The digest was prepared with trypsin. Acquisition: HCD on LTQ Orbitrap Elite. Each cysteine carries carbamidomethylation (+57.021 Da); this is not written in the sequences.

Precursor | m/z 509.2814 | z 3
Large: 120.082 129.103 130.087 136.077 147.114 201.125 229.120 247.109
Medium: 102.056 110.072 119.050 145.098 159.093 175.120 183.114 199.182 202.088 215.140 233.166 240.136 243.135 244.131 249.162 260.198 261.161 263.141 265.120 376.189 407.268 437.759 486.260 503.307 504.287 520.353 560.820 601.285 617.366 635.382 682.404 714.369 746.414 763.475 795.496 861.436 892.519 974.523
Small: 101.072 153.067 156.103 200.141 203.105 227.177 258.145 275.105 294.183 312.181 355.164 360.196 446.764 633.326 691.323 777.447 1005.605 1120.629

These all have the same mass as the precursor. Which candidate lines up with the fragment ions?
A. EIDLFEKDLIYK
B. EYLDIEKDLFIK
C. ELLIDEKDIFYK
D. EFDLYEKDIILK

Answer: B
The b and y ion matches total 2 for A, 13 for B, 2 for C and 2 for D.

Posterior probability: 99%
Identified fragments:
102.056 → a1+
120.082 → immonium F
129.103 → y1-H2O+
130.087 → y1-NH3+
136.077 → immonium Y
147.114 → y1+
201.125 → LD-CO internal
215.140 → IE-CO internal
229.120 → LD internal
233.166 → LF-CO internal
240.136 → EK-H2O internal
243.135 → IE internal
244.131 → KD internal
258.145 → EK internal
260.198 → y2+
261.161 → LF internal
265.120 → a2+
275.105 → b2-H2O+
376.189 → DLF internal
407.268 → y3+
437.759 → y7-H2O++
446.764 → y7++
486.260 → DIEK internal
503.307 → y8++
504.287 → KDLF internal
520.353 → y4+
560.820 → y9++
617.366 → y10++
635.382 → y5+
763.475 → y6+
892.519 → y7+
1005.605 → y8+
1120.629 → y9+